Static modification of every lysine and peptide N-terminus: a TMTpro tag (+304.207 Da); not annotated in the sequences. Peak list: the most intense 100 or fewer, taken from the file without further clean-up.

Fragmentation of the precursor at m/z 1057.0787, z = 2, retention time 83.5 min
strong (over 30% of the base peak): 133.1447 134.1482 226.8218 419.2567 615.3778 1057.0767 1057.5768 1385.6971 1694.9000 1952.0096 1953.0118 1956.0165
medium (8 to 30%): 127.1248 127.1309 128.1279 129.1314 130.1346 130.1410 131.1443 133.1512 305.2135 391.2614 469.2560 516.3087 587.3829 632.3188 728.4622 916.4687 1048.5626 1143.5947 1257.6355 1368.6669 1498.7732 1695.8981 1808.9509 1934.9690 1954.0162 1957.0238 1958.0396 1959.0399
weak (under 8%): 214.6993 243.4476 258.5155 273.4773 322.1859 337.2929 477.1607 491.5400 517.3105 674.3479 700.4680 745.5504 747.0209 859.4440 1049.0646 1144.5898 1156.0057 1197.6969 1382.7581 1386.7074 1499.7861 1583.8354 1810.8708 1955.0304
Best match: NPVIQNNLGQVYFFR
ID confidence: 0.99
Modifications: only the fixed ones; Monoisotopic mass: 2112.1441 Da; Mass error: -0.6 ppm; Intensity explained: 69%; Bonds covered: 12 of 14; Protein match: Uncharacterized protein (pilF, Q6MGU2); Species: Bdellovibrio bacteriovorus; Precursor neutral mass: 2112.143 Da
Assigned peaks:
- reporter ion, 127.1248
- reporter ion, 127.1309
- reporter ion, 128.1279
- reporter ion, 129.1314
- reporter ion, 130.1346
- reporter ion, 130.1410
- reporter ion, 131.1443
- reporter ion, 133.1447
- reporter ion, 133.1512
- reporter ion, 134.1482
- cleaved tag, 305.2135
- y2+, 322.1859
- a1+, 391.2614
- b1+, 419.2567
- y3+, 469.2560
- b2+, 516.3087
- b2+ isotope, 517.3105
- a3+, 587.3829
- b3+, 615.3778
- y4+, 632.3188
- a4+, 700.4680
- b4+, 728.4622
- y6+, 859.4440
- y7+, 916.4687
- parent-NH3++, 1048.5626
- parent-NH3++ isotope, 1049.0646
- parent++, 1057.0767
- parent++ isotope, 1057.5768
- y9+, 1143.5947
- y9+ isotope, 1144.5898
- b8+, 1197.6969
- y10+, 1257.6355
- y11-NH3+, 1368.6669
- b10+, 1382.7581
- y11+, 1385.6971
- y11+ isotope, 1386.7074
- y12+, 1498.7732
- y12+ isotope, 1499.7861
- y14+, 1694.9000
- y14+ isotope, 1695.8981

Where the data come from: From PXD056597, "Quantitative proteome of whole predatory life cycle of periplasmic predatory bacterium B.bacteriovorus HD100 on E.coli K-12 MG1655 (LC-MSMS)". The sample is from Bdellovibrio bacteriovorus HD100. Proteins were digested with trypsin. Mass spectrometer used: Orbitrap Fusion Lumos.